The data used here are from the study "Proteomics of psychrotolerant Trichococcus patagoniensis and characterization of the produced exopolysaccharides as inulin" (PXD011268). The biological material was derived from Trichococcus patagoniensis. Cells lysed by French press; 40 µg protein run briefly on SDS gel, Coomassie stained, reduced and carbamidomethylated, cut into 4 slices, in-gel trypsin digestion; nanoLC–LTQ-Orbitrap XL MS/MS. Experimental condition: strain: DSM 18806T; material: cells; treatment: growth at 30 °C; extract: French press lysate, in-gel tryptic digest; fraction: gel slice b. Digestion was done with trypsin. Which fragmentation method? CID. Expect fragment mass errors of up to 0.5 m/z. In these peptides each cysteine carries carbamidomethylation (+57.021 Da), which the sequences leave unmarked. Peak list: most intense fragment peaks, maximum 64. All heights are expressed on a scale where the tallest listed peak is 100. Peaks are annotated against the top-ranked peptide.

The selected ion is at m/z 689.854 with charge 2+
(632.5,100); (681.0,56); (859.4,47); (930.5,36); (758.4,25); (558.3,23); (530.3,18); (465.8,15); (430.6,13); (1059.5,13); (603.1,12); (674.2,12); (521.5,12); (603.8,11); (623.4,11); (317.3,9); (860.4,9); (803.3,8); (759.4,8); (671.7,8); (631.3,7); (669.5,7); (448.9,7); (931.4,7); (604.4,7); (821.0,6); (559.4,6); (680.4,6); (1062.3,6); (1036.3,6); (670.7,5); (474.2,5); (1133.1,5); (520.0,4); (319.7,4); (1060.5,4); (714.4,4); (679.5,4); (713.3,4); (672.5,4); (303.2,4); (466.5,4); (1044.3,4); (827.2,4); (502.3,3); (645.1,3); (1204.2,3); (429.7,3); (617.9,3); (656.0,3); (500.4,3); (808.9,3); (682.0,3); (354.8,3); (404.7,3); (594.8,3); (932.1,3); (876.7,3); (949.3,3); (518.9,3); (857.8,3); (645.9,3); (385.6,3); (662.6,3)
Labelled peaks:
y_3 +AAR	317.3
y_5 +KL	558.3
y_7 +AE	758.4
y_8 +T	859.4
y_8 2+	430.6
y_9 +A	930.5
y_9 2+	465.8
y_10 +E	1059.5
y_10 2+	530.3
y_11 2+ +F	603.8
y_12 2+ +G	632.5
y_10-H2O 2+	521.5
y_12-H2O 2+	623.4
b_5-H2O	502.3
b_7-H2O	674.2
b_8-H2O	803.3
precursor-H2O 2+	681.0
y_5 13C	559.4
y_7 13C	759.4
y_8 13C	860.4
y_10 13C	1060.5
Putative peptide: DGFEATAEKLAAR
Posterior probability: 0.99
Modified residues: none
Formula: C59H95N17O21
Calculated monoisotopic mass: 1377.6888 Da
Explained intensity: 70%
Bonds covered: 8 of 12
Protein match: Serine--tRNA ligase (serS, A0A2T5IIC9)
Protein positions: 9-21
Measured neutral mass: 1377.693 Da